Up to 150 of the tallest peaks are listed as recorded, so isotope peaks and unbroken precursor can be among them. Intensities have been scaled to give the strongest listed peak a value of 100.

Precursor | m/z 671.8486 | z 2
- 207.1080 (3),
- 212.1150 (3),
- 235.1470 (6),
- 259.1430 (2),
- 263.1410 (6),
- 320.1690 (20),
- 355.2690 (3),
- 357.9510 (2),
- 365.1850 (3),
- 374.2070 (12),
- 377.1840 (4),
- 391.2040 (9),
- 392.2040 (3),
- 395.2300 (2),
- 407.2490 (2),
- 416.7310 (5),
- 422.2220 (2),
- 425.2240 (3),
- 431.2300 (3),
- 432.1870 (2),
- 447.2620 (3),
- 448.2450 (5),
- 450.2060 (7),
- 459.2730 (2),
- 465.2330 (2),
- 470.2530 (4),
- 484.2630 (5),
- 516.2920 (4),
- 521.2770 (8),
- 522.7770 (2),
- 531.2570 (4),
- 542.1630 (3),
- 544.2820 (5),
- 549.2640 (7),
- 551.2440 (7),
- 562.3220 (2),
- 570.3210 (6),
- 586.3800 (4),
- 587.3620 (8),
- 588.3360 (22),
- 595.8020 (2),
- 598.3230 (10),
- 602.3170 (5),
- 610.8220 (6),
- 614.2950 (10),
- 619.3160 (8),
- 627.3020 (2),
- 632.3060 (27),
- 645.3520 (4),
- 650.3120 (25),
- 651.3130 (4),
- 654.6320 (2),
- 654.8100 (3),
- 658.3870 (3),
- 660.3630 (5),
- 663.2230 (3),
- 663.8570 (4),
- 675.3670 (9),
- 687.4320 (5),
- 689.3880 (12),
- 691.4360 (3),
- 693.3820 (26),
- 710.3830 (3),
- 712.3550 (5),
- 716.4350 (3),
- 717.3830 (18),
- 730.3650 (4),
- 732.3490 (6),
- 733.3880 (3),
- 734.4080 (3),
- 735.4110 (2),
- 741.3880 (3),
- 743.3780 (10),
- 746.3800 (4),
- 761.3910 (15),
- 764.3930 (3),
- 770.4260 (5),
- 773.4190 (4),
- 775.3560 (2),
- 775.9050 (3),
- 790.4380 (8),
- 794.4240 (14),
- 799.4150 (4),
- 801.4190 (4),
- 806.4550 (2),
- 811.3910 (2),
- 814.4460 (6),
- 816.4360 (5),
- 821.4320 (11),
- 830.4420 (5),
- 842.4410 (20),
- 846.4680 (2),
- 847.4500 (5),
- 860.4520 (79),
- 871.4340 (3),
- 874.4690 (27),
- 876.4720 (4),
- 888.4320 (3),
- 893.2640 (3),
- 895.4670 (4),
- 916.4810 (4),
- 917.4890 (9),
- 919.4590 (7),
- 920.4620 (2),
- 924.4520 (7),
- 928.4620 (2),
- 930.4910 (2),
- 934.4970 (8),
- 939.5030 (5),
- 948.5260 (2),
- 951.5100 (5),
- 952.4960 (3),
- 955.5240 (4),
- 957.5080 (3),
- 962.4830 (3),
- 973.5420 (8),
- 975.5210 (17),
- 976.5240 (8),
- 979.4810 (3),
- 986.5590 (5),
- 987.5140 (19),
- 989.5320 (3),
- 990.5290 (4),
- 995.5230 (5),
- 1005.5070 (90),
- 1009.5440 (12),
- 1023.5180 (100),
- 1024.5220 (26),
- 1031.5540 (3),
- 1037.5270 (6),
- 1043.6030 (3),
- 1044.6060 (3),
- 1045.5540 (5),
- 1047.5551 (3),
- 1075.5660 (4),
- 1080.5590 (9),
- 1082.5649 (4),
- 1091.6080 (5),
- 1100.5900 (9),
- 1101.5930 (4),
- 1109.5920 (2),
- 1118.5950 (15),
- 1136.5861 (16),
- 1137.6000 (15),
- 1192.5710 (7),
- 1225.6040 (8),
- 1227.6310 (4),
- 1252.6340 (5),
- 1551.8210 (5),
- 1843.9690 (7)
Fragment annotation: 693.38 y6, 794.42 y7 +T, 895.47 y8 +T, 952.50 y9 +G, 1080.56 y11 +GA, 263.14 b2 +VY, 391.20 b4 +GA, 549.26 b6 +GT, 650.31 b7 +T, 860.45 b9 +PL, 1023.52 b10 +Y, 1136.59 b11 +L, 465.23 y4-H2O, 675.37 y6-H2O, 934.50 y9-H2O, 1225.60 y12-H2O, 531.26 b6-H2O, 632.31 b7-H2O, 842.44 b9-H2O, 1005.51 b10-H2O, 1118.60 b11-H2O, 235.15 a2, 995.52 a10, 374.21 internal PLY, 588.34 internal PLYLT, 392.20 b4 13C, 651.31 b7 13C, 1024.52 b10 13C
Candidate: VYGAGTTPLYLTS
Conf.: very strong
Precursor mass error: +0.8 ppm
Explained intensity: 47%
Bond coverage: 8 of 12
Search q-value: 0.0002
Precursor neutral mass: 1341.683 Da
Specificity: one end was not made by the enzyme
Order not shown by the fragments: V1-Y2, G3-A4, P8-L9, T12-S13

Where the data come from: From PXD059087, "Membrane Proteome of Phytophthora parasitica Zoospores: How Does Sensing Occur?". The sample was taken from Phytophthora nicotianae. The digesting enzyme was trypsin. The mass spectrometer used for acquisition was timsTOF Pro.